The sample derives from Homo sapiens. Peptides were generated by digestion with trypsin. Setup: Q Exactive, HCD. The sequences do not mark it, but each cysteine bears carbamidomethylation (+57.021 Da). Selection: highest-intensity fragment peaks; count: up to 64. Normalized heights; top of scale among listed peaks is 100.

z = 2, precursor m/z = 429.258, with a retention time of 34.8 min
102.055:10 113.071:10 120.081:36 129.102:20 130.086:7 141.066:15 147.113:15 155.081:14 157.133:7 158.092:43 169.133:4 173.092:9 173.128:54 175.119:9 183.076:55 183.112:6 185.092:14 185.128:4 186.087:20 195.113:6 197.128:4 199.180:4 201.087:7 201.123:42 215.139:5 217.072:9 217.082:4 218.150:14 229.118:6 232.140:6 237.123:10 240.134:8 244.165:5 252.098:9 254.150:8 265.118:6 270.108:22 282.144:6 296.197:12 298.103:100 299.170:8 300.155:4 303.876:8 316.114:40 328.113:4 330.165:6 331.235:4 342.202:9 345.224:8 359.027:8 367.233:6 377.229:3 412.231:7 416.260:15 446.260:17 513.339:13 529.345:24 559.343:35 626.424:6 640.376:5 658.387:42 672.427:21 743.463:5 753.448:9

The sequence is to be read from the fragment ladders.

Precursor m/z = 429.258, charge = 2+, neutral mass = 856.501 Da.

y-ion ladder, read starting at the C-terminus, from H2O plus a proton (19.018):
y1 147.113: +128.095 = K
y2 218.150: +71.037 = A
y3 331.235: +113.085 = L/I
y4 446.260: +115.025 = perhaps D
y5 559.343: +113.083 = L/I
y6 672.427: +113.084 = L/I
y7 743.463: +71.036 = A
The whole peptide (MH+) lies 114.05 above the last y ion, matching N

Start at 1.007 (a proton) and follow the b series from the N-terminus:
b2 186.087: +185.080 = a gap consistent with A + N, or G + Q
b3 299.170: +113.083 = L/I

Partial sequence: NALL<115.025>LAK. Any L could be I.

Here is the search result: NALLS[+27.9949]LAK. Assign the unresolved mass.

Gap 115.025 -> S[+27.9949] (115.027)
Total: 856.502 Da calculated, 856.501 Da from the precursor.

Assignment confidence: 90%
Fragment matches:
mz,ion
158.092,a2
201.123,y2-NH3
559.343,y5
672.427,y6
129.102,y1-H2O
186.087,b2
446.260,y4
147.113,y1
218.150,y2
342.202,int. LLS[+27.9949]
299.170,b3
130.086,y1-NH3
282.144,b3-NH3
743.463,y7
331.235,y3
300.155,int. S[+27.9949]LA